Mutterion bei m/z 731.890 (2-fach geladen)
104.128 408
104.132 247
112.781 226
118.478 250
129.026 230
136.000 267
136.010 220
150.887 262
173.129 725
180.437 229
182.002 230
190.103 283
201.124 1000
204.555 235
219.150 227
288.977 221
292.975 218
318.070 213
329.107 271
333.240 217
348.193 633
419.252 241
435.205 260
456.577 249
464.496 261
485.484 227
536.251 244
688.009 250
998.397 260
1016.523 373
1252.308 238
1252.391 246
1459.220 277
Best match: TVFVGNLPVTC(pam)NK - 35%
Precursor neutral mass: 1461.765 Da
Peak labels: 173.129 -> a2, 201.124 -> b2, 348.193 -> b3, 435.205 -> y3, 536.251 -> y4, 1016.523 -> y9

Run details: The sample was sourced from Mus musculus. Protease for the digest: trypsin. MS instrument: Q Exactive HF. Fragment m/z values are singly charged equivalents where a charge could be assigned, and as recorded otherwise.